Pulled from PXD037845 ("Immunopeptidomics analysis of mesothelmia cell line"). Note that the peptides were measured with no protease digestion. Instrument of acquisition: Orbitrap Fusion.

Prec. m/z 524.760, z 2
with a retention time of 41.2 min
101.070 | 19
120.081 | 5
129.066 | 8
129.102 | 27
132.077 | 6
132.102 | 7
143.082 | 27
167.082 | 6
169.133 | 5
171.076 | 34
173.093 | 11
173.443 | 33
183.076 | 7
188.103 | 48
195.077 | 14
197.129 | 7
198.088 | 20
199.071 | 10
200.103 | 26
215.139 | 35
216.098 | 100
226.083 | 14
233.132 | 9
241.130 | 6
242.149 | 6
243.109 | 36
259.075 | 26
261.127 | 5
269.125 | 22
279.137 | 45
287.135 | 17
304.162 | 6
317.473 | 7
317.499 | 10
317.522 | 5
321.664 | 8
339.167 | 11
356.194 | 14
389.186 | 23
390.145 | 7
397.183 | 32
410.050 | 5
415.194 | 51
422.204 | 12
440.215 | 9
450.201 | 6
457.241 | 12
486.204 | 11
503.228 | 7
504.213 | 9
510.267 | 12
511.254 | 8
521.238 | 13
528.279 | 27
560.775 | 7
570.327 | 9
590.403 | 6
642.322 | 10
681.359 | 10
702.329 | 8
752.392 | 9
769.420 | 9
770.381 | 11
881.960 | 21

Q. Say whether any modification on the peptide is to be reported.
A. Yes (oxidation on M8).

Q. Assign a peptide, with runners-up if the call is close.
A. {"NTAQINQM[Oxidation]L": 0.99}

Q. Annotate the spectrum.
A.
216.098,b(2)
415.194,b(4)
188.103,a(2)
279.137,y(2)
243.109,int. NQ
215.139,y(2)-CH4SO
397.183,b(4)-H2O
528.279,b(5)
200.103,int. AQ
389.186,y(3)-H2O
269.125,b(3)-H2O
198.088,b(2)-H2O
101.070,immonium Q
287.135,b(3)
356.194,int. QIN
521.238,y(4)
510.267,b(5)-H2O
457.241,y(4)-CH4SO
173.093,int. TA
770.381,b(7)
199.071,b(2)-NH3
642.322,b(6)
769.420,y(7)-CH4SO
504.213,y(4)-NH3
570.327,y(5)-CH4SO
511.254,b(5)-NH3
390.145,int. NQM[Oxidation]
132.102,y(1)
503.228,y(4)-H2O
242.149,int. QI
261.127,y(2)-H2O

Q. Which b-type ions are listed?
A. b2, b3, b4, b5, b6 and b7.

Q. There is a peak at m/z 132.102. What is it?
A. m/z 132.102 = y(1); the last residue (L), charge 1+.